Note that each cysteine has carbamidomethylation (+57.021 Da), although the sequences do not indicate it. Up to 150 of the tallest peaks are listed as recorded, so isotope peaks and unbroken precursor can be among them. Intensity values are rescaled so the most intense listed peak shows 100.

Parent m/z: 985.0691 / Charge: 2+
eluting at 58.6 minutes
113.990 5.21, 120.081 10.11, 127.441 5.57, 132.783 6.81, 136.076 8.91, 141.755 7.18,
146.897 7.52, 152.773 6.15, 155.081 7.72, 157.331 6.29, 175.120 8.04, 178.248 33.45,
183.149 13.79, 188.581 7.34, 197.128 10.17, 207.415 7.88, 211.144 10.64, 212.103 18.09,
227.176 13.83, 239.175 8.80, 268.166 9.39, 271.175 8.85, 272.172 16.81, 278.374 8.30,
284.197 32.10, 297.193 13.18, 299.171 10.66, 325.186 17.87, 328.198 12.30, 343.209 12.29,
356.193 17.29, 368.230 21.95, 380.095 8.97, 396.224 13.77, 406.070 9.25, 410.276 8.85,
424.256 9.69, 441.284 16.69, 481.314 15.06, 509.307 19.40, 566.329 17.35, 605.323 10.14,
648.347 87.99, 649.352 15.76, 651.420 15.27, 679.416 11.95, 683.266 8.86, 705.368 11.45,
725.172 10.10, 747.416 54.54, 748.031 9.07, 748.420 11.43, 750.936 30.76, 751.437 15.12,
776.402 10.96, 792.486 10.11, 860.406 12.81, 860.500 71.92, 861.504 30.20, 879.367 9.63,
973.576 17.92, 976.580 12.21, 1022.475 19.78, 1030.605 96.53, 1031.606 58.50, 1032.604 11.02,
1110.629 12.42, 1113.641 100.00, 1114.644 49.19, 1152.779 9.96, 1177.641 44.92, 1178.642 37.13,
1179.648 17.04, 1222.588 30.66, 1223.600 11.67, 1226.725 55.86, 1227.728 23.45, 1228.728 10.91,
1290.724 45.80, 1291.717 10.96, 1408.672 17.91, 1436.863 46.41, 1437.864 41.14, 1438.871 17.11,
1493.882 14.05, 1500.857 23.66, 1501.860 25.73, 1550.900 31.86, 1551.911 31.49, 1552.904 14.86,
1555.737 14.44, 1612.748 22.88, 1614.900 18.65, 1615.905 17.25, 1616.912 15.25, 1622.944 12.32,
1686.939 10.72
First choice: LGIAGGPIIM[+15.9949]GILVGTFAPR (firm, 99%)
Elemental formula: C91H153N23O23S; Calculated mass: 1968.1230 Da; Error: +0.3 ppm; Explained intensity: 68%; Cleavages seen: 14 of 19; Precursor neutral mass: 1968.124 Da
What each peak is:
  120.081 F immonium
  175.120 y1
  268.166 int. GPI
  272.172 y2
  284.197 b3
  299.171 int. GIAG
  325.186 int. GGPI
  343.209 y3
  566.329 b7
  648.347 y6
  649.352 y6 13C
  651.420 a8
  679.416 b8
  747.416 y7
  748.420 y7 13C
  750.936 y14^2
  751.437 y14^2 13C
  860.500 y8
  861.504 y8 13C
  973.576 y9
  1030.605 y10
  1031.606 y10 13C
  1032.604 y10 13C2
  1113.641 y11-64
  1114.644 y11-64 13C
  1177.641 y11
  1178.642 y11 13C
  1179.648 y11 13C2
  1226.725 y12-64
  1227.728 y12-64 13C
  1228.728 y12-64 13C2
  1290.724 y12
  1291.717 y12 13C
  1436.863 y14-64
  1437.864 y14-64 13C
  1438.871 y14-64 13C2
  1493.882 y15-64
  1500.857 y14
  1501.860 y14 13C
  1550.900 y16-64
  1551.911 y16-64 13C
  1552.904 y16-64 13C2
  1614.900 y16
  1615.905 y16 13C
  1616.912 y16 13C2
Another precursor seems to contribute: NPFGFWSIMDAGPYVNR/2 at m/z 985.96, with b2 212.103, y6 705.368, y7 776.402, y9 1022.475, y11 1222.588, y12 1408.672, y13 1555.737, y14 1612.748

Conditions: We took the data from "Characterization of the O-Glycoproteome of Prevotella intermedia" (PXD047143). The sample material stems from Prevotella intermedia ATCC 25611 = DSM 20706. Cells lysed and fractionated; SDS-PAGE into 12 gel segments, in-gel trypsin digestion; Dionex UHPLC with Orbitrap Fusion Lumos, FAIMS, HCD/CID/ETD/EThcD. Experimental condition: strain: ATCC 25611. Digestion enzyme: trypsin. Tandem mass spectra were obtained on Orbitrap Fusion Lumos.